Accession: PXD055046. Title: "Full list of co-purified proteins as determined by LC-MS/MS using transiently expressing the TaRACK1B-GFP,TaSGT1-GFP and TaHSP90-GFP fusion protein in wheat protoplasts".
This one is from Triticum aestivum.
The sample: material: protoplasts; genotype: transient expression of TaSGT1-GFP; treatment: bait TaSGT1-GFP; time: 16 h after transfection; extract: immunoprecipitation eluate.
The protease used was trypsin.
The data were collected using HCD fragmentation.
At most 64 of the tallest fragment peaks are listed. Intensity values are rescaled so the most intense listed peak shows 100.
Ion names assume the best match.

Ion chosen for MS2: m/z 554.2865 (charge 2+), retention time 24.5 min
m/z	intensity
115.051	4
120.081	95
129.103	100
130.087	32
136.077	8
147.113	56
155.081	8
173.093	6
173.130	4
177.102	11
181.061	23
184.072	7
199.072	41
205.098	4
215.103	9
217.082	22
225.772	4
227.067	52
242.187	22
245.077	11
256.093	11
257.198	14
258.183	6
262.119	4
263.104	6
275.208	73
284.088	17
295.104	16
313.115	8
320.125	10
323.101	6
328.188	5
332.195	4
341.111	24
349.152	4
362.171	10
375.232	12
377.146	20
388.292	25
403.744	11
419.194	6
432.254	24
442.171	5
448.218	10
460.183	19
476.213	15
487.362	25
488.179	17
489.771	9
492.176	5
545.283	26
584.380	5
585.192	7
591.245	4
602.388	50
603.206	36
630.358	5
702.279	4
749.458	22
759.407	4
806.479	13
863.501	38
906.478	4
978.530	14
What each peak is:
- y1, 147.113
- y2, 275.208
- y3, 388.292
- y4, 487.362
- y5, 602.388
- y6, 749.458
- y6++, 375.232
- y7, 806.479
- y7++, 403.744
- y8, 863.501
- y8++, 432.254
- y9, 978.530
- y9++, 489.771
- b2, 245.077
- y1-H2O, 129.103
- y1-NH3, 130.087
- y2-H2O, 257.198
- y2-NH3, 258.183
- y5-H2O, 584.380
- b2-H2O, 227.067
- b3-H2O, 284.088
- b4-H2O, 341.111
- b5-H2O, 488.179
- b6-H2O, 603.206
- b7-H2O, 702.279
- a2, 217.082
- p-H2O++, 545.283
- int. GG, 115.051
- int. GF-CO, 177.102
- int. GF, 205.098
- int. DV, 215.103
- int. IK, 242.187
- int. GGF, 262.119
- int. FD, 263.104
- int. GFD, 320.125
- int. DVI, 328.188
- int. FDV, 362.171
- int. DGGF, 377.146
- int. GFDV, 419.194
- immonium F, 120.081
Ranked matches: {"EDGGFDVIKK": 0.99}
PTMs: none
Elemental formula: C49H78N12O17
Calculated mass: 1106.5608 Da
Backbone bonds with an ion: 9 of 9
Stretches of unproven order: none